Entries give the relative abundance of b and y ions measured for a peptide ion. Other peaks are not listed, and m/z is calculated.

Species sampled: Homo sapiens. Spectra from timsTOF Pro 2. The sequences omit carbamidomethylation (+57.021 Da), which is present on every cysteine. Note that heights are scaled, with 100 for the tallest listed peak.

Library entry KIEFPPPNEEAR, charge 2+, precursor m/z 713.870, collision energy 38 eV
371.229	91	b3
518.297	32	b4
715.337	76	y6
812.390	73	y7
909.442	44	y8
1056.511	100	y9
1185.553	24	y10

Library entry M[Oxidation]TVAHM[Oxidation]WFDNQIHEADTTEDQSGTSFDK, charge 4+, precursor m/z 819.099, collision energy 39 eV
262.140	37	y2
409.208	65	y3
445.188	43	b7²⁺
496.240	29	y4
518.723	38	b8²⁺
556.255	83	b5
576.236	75	b9²⁺
597.288	33	y5
654.309	69	y6
703.290	28	b6
741.341	100	y7
751.318	27	y14²⁺
753.829	27	b12²⁺
822.358	33	b13²⁺
869.400	33	y8
884.369	38	y16²⁺
886.880	75	b14²⁺
889.370	17	b7
922.398	58	b15²⁺
940.911	35	y17²⁺
979.912	36	b16²⁺
984.427	33	y9
1030.435	37	b17²⁺
1080.959	93	b18²⁺
1113.469	30	y10
1119.475	26	y20²⁺
1145.481	77	b19²⁺
1151.465	28	b9
1202.994	39	b20²⁺
1267.023	24	b21²⁺
1393.566	33	b11
1506.650	5	b12

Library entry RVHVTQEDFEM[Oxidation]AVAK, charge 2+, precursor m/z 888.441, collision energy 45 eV
388.255	75	y4
393.236	100	b3
492.304	31	b4
593.352	63	b5
664.333	14	y6
721.410	62	b6
811.402	54	y7
850.453	64	b7
926.429	77	y8
965.480	61	b8
1112.548	44	b9
1183.530	57	y10
1241.591	90	b10
1383.646	40	y12
1558.732	74	b13
1629.769	38	b14

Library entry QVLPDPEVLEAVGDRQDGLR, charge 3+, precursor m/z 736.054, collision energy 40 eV
228.134	24	b2
341.218	58	b3
345.224	73	y3
460.251	18	y4
543.786	33	y10²⁺
664.849	22	y12²⁺
714.384	40	y13²⁺
744.411	32	y6
778.905	28	y14²⁺
779.393	29	b7
827.431	100	y15²⁺
859.438	28	y7
884.945	23	y16²⁺
916.460	12	y8
933.471	81	y17²⁺
990.013	27	y18²⁺
991.546	25	b9
1039.547	34	y19²⁺
1086.565	26	y10
1328.692	16	y12

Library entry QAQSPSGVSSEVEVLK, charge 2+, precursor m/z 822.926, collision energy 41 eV
260.197	37	y2
328.162	39	b3
359.265	50	y3
415.194	100	b4
488.308	42	y4
512.246	37	b5
587.376	30	y5
599.278	19	b6
656.300	25	b7
716.419	29	y6
755.368	26	b8
803.451	48	y7
890.483	42	y8
1046.573	31	y10
1133.605	17	y11
1230.658	47	y12
1286.586	27	b13
1317.690	13	y13
1385.654	25	b14
1498.738	31	b15

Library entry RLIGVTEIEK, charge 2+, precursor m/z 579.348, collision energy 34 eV
270.192	16	b2
276.155	14	y2
383.277	9	b3
389.239	24	y3
440.298	23	b4
518.282	24	y4
539.366	50	b5
619.330	30	y5
640.414	58	b6
718.398	10	y6
769.457	100	b7
775.420	30	y7
882.541	45	b8
888.504	15	y8
1001.588	16	y9
1011.583	67	b9

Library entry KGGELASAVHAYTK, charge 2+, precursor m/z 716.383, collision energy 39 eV
248.160	37	y2
372.188	80	b4
411.224	100	y3
482.261	65	y4
485.272	72	b5
556.309	50	b6
619.320	27	y5
643.341	64	b7
714.378	51	b8
718.388	94	y6
789.425	7	y7
813.446	41	b9
876.457	59	y8
947.495	16	y9
950.505	34	b10
1021.543	38	b11
1060.579	32	y10
1184.606	28	b12
1189.621	33	y11
1285.654	16	b13

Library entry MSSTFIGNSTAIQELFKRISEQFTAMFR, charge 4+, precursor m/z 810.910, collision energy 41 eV
515.245	55	y8²⁺
524.265	62	y4
757.401	60	y12²⁺
830.935	95	y13²⁺
887.477	63	y14²⁺
951.998	100	y15²⁺
1016.028	53	y16²⁺
1072.570	40	y17²⁺
1108.088	27	y18²⁺
1116.514	69	y9
1158.612	95	y19²⁺
1202.128	75	y20²⁺
1259.150	97	y21²⁺
1287.660	64	y22²⁺
1417.737	34	y24²⁺

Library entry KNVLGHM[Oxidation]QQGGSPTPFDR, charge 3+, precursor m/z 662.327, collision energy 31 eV
342.214	41	b3
366.687	57	y6²⁺
398.710	45	b7²⁺
462.740	40	b8²⁺
526.769	50	b9²⁺
531.254	54	y10²⁺
534.267	51	y4
555.280	47	b10²⁺
583.790	44	b11²⁺
595.283	47	y11²⁺
627.306	100	b12²⁺
635.315	73	y5
649.378	57	b6
668.801	69	y12²⁺
726.357	57	b14²⁺
732.367	53	y6
737.331	85	y13²⁺
765.841	48	y14²⁺
796.413	34	b7
819.400	35	y7
822.383	68	y15²⁺
848.417	39	b16²⁺
871.918	43	y16²⁺
876.421	27	y8
924.472	53	b8
928.939	71	y17²⁺
933.442	43	y9
1061.501	22	y10
1166.573	6	b11
1189.560	61	y11
1253.606	55	b12
1336.595	35	y12

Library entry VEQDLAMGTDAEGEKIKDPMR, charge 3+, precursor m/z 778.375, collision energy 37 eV
357.177	34	b3
403.212	38	y3
472.204	39	b4
518.239	21	y4
537.292	47	y9²⁺
585.288	25	b5
637.332	40	y11²⁺
656.325	40	b6
745.369	5	y13²⁺
773.880	53	y14²⁺
787.365	26	b7
839.400	100	y15²⁺
844.396	10	b16²⁺
874.919	76	y16²⁺
931.461	36	y17²⁺
965.957	27	b18²⁺
988.974	51	y18²⁺
1053.004	43	y19²⁺
1060.462	20	b10
1117.525	22	y20²⁺
1273.657	11	y11
1388.684	4	y12

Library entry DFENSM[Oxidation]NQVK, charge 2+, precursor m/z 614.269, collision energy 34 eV
263.103	72	b2
392.145	72	b3
488.283	70	y4
593.220	54	b5
635.318	51	y5
722.350	55	y6
836.393	100	y7
965.436	75	y8
982.357	33	b8

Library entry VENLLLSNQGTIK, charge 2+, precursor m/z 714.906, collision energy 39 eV
229.118	32	b2
343.161	22	b3
361.245	19	y3
418.266	29	y4
456.245	56	b4
546.325	28	y5
569.329	32	b5
660.367	26	y6
682.413	26	b6
747.400	65	y7
860.484	100	y8
883.488	13	b8
973.568	38	y9
1086.652	31	y10
1169.616	15	b11
1200.695	18	y11
1329.737	32	y12

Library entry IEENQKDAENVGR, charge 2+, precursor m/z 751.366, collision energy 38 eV
372.177	54	b3
445.252	76	y4
486.219	100	b4
574.294	90	y5
614.278	57	b5
645.331	35	y6
760.358	39	y7
857.400	44	b7
888.453	82	y8
1016.512	39	y9
1130.555	56	y10
1270.591	50	b11